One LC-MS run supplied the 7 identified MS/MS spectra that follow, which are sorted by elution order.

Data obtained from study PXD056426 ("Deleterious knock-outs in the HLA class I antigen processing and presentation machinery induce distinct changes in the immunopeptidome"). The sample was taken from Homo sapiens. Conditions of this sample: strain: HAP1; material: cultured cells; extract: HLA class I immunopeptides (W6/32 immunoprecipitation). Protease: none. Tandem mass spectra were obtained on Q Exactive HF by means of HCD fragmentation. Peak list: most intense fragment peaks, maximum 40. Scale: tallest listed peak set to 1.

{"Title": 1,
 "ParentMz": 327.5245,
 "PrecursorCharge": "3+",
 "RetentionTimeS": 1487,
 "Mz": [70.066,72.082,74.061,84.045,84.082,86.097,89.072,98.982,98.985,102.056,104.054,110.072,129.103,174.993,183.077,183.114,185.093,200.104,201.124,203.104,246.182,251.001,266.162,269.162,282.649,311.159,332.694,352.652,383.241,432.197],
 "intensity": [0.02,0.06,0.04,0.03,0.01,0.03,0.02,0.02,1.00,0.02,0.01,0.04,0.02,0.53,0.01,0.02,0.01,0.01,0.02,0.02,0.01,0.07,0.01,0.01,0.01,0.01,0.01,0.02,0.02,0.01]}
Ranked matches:
* AQVEAVHKV | 90%
Molecular formula: C43H73N13O13; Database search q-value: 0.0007; Organism: Homo sapiens
Fragment annotation: 72.082 -> imm. V; 84.045 -> imm. E-H2O; 84.082 -> imm. K-NH3; 102.056 -> imm. E; 110.072 -> imm. H; 183.077 -> b2-NH3; 200.104 -> b2; 246.182 -> y2; 332.694 -> y6-H2O^2+; 383.241 -> y3

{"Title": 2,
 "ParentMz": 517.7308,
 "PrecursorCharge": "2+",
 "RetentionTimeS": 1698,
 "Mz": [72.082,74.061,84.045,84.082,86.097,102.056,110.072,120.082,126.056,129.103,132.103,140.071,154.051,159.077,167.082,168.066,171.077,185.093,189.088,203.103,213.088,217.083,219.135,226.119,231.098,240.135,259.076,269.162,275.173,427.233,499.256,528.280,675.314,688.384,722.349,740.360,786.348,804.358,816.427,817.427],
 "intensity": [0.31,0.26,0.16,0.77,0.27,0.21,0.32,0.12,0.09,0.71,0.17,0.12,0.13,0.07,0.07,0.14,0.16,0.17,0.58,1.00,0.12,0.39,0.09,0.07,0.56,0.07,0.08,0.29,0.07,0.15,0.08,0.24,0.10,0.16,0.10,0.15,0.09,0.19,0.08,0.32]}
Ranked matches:
* TEEM(+15.99)TGTHL | 99%
Molecular formula: C41H67N11O18S; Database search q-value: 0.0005; Organism: Homo sapiens
Fragment annotation: 74.061 -> a1; 84.045 -> imm. E-H2O; 86.097 -> imm. L/I; 102.056 -> imm. E; 110.072 -> imm. H; 132.103 -> y1; 159.077 -> internal-TG; 203.103 -> a2; 213.088 -> b2-H2O; 231.098 -> b2; 269.162 -> y2; 427.233 -> y4; 528.280 -> y5; 675.314 -> y6; 740.360 -> y7-CH4SO; 786.348 -> y7-H2O; 804.358 -> y7

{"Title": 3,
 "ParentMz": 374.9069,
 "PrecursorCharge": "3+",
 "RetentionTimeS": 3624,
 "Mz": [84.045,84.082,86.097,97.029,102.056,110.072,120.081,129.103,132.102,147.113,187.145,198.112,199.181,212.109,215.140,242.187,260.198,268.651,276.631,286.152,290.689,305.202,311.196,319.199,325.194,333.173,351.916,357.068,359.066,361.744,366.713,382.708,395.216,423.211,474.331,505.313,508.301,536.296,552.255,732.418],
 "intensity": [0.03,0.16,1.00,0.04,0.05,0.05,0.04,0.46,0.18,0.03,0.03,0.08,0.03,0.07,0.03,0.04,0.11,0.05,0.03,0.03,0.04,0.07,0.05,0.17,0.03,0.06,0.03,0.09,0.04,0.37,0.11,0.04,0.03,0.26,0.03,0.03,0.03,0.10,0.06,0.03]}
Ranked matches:
* REHLITLKL | 99%
Molecular formula: C51H91N15O13; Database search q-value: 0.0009; Organism: Homo sapiens
Fragment annotation: 84.045 -> imm. E-H2O; 84.082 -> imm. K-NH3; 86.097 -> imm. L/I; 102.056 -> imm. E; 110.072 -> imm. H; 132.102 -> y1; 187.145 -> y3^2+; 212.109 -> b3^2+; 215.140 -> internal-IT; 242.187 -> y2-H2O; 260.198 -> y2; 268.651 -> b4^2+; 286.152 -> b2; 325.194 -> b5^2+; 366.713 -> b6-H2O^2+; 395.216 -> a3; 423.211 -> b3; 474.331 -> y4; 508.301 -> a4; 536.296 -> b4; 732.418 -> b6-H2O

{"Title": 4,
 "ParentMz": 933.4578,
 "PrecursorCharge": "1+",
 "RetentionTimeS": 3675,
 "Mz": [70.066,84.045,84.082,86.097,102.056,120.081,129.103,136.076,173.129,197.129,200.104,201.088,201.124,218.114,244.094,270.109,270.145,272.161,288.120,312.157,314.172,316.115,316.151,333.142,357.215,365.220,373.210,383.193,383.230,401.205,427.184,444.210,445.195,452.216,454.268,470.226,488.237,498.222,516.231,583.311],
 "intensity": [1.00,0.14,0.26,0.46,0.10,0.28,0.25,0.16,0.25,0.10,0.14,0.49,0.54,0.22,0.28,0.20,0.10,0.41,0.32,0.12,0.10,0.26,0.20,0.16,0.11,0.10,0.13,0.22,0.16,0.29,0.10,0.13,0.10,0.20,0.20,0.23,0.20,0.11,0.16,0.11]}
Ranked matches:
* SLAESLDQA | 99%
Molecular formula: C38H64N10O17; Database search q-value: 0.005; Organism: Homo sapiens
Fragment annotation: 84.045 -> imm. E-H2O; 86.097 -> imm. L/I; 102.056 -> imm. E; 173.129 -> a2; 200.104 -> y2-H2O; 201.124 -> b2; 218.114 -> y2; 270.109 -> internal-AES-H2O; 272.161 -> b3; 288.120 -> internal-AES; 314.172 -> internal-LAE; 316.151 -> internal-SLD; 333.142 -> y3; 373.210 -> a4; 383.193 -> b4-H2O; 401.205 -> b4; 444.210 -> internal-SLDQ; 445.195 -> internal-ESLD; 470.226 -> b5-H2O; 488.237 -> b5; 516.231 -> y5-NH3; 583.311 -> b6-H2O

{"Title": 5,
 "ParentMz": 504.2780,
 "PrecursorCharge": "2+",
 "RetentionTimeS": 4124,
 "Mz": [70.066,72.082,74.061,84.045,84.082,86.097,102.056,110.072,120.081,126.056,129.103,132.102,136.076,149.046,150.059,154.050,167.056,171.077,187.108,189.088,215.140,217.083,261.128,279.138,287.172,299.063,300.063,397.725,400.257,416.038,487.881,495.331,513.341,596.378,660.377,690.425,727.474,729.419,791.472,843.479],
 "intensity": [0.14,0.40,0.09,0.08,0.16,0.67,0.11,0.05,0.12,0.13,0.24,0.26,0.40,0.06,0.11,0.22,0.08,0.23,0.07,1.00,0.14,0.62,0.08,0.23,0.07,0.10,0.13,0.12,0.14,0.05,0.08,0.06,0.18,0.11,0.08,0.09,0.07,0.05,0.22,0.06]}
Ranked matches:
* SETGKLIM(+15.99)L | 99%
Molecular formula: C43H78N10O15S; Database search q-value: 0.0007; Organism: Homo sapiens
Fragment annotation: 74.061 -> imm. T; 84.045 -> imm. E-H2O; 84.082 -> imm. K-NH3; 86.097 -> imm. L/I; 102.056 -> imm. E; 132.102 -> y1; 189.088 -> a2; 215.140 -> y2-CH4SO; 217.083 -> b2; 261.128 -> y2-H2O; 279.138 -> y2; 287.172 -> internal-TGK; 400.257 -> internal-TGKL; 690.425 -> y6; 727.474 -> y7-CH4SO; 729.419 -> b7; 791.472 -> y7

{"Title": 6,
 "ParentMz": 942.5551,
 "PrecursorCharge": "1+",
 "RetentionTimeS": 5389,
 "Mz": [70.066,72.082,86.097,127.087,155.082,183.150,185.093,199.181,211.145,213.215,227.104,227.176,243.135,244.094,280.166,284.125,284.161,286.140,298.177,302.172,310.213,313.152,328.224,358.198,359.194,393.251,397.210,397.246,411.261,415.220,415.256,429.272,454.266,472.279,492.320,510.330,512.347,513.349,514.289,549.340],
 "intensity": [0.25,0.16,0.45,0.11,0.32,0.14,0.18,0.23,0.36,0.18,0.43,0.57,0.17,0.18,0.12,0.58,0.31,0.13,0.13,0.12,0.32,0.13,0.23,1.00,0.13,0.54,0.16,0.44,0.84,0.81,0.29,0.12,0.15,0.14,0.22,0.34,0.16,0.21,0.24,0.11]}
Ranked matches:
* IITTVGPEL | 99%
Molecular formula: C43H75N9O14; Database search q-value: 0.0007; Organism: Homo sapiens
Fragment annotation: 70.066 -> imm. P; 72.082 -> imm. V; 86.097 -> imm. L/I; 127.087 -> internal-GP-CO; 155.082 -> internal-GP; 199.181 -> a2; 227.104 -> internal-PE; 227.176 -> b2; 243.135 -> y2-H2O; 284.125 -> internal-GPE; 284.161 -> internal-TTV-H2O; 302.172 -> internal-TTV; 328.224 -> b3; 358.198 -> y3; 359.194 -> internal-TTVG; 397.210 -> y4-H2O; 411.261 -> b4-H2O; 415.220 -> y4; 415.256 -> internal-ITTV; 429.272 -> b4; 510.330 -> b5-H2O; 514.289 -> y5

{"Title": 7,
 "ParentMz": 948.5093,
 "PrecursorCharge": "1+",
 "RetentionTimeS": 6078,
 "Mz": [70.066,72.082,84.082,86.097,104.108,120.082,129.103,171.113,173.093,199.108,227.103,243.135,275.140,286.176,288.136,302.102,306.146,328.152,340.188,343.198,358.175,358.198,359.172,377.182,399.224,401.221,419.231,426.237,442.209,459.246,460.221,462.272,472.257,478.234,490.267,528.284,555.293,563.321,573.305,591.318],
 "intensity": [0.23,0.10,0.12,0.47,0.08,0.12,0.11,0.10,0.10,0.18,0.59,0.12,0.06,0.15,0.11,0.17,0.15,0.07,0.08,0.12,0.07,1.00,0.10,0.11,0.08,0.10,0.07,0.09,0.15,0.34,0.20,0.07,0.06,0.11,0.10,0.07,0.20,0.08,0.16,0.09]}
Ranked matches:
* TAIGFTPEL | 99%
Molecular formula: C44H69N9O14; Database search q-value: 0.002; Organism: Homo sapiens
Fragment annotation: 70.066 -> imm. P; 86.097 -> imm. L/I; 120.082 -> imm. F; 171.113 -> internal-IG; 173.093 -> b2; 199.108 -> internal-TP; 227.103 -> internal-PE; 243.135 -> y2-H2O; 286.176 -> b3; 288.136 -> internal-GFT-H2O; 306.146 -> internal-GFT; 328.152 -> internal-TPE; 340.188 -> y3-H2O; 343.198 -> b4; 358.198 -> y3; 419.231 -> internal-IGFT; 459.246 -> y4; 462.272 -> a5; 472.257 -> b5-H2O; 490.267 -> b5; 563.321 -> a6; 573.305 -> b6-H2O; 591.318 -> b6